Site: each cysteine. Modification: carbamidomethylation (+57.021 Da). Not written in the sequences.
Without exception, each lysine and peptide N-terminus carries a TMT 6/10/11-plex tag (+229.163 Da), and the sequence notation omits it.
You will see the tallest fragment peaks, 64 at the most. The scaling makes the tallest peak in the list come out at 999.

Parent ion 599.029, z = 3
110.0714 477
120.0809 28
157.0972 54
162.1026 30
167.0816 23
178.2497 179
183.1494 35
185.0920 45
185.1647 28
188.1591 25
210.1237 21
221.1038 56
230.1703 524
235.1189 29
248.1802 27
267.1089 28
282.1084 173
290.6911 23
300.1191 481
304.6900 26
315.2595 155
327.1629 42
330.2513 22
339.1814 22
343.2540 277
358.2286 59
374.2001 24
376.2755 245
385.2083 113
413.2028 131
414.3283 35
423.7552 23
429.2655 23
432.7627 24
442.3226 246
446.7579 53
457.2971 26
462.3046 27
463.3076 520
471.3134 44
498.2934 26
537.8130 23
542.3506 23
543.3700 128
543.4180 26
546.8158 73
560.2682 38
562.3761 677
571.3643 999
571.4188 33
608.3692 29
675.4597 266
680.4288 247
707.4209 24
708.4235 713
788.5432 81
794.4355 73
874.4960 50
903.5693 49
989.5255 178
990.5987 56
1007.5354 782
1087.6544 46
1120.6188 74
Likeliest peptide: IVEHPSDLIVSK, probability 0.99
Chemical formula: C76[13C]8H141N17[15N]2O23
Calculated mass: 1794.0657 Da
Explained intensity: 86%
From protein: Roundabout homolog 1 (ROBO1, Q9Y6N7)
Neutral mass: 1794.065 Da
What each peak is: b3+ (571.3643) | b7+ (1007.5354) | b4+ (708.4235) | y3+ (562.3761) | tag ion (230.1703) | y2+ (463.3076) | int. PSD (300.1191) | H immonium (110.0714) | b1+ (343.2540) | y4+ (675.4597) | a4+ (680.4288) | b2+ (442.3226) | y1+ (376.2755) | b7-H2O+ (989.5255) | int. PSD-H2O (282.1084) | a1+ (315.2595) | int. PSDL (413.2028) | a3+ (543.3700) | y5+ (788.5432) | b8+ (1120.6188) | y7+ (990.5987) | int. PS-CO (157.0972) | b6++ (446.7579) | b6-H2O+ (874.4960) | y6+ (903.5693) | y8+ (1087.6544) | int. PS (185.0920) | a2+ (414.3283) | int. HP (235.1189) | int. EH (267.1089) | int. PS-H2O (167.0816)

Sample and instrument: The analysed material came from Homo sapiens. Sample conditions: material: secretome (cell culture supernatant). The proteins underwent trypsin digestion. Instrument used: Q Exactive.